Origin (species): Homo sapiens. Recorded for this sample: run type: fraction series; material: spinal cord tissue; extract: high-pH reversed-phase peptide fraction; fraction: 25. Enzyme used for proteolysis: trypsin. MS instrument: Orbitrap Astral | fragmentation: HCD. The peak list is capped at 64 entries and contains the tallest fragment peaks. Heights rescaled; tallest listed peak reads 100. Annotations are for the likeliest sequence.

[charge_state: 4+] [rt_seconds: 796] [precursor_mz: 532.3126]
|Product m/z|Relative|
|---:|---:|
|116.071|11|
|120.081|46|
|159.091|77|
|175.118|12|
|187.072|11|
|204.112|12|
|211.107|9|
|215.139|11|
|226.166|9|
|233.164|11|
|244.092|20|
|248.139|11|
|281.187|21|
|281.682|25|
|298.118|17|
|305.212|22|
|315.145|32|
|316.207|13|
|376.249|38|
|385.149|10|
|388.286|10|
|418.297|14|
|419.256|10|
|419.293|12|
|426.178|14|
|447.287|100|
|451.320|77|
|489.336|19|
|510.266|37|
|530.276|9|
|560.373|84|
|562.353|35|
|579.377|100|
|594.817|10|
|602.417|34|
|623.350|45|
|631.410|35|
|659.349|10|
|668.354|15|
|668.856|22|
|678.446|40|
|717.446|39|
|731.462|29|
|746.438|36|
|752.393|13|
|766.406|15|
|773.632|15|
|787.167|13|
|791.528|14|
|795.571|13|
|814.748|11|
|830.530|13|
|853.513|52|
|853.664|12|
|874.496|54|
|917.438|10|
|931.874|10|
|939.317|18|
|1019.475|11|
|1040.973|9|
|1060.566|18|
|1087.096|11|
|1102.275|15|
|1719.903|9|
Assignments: y_2+ (579.377) | b_2+ (447.287) | b_3+ (560.373) | y_1+ (451.320) | immonium W (159.091) | b_6+ (874.496) | immonium F (120.081) | y_3+ (678.446) | b_1+ (376.249) | b_5+ (746.438) | y_2-NH3+ (562.353) | b_4+ (631.410) | int. QW (315.145) | y_2-NH3++ (281.682) | cleaved tag (305.212) | int. DQ (244.092) | b_7+ (1060.566) | y_4+ (791.528) | a_2+ (419.293) | int. AD (187.072) | y_1++ (226.166)
Candidates, best first:
#1 (tmtpro)-AALADQWQFLVQK(tmtpro) [high]
PTMs: a TMTpro tag on the N-terminus and a TMTpro tag on K13 | Molecular formula: C87[13C]14H158N20[15N]4O25 | Calculated mass: 2125.2181 Da | Mass error: +1.5 ppm | Organism: Homo sapiens | Measured neutral mass: 2125.221 Da | Stretches of unproven order: Q8-F9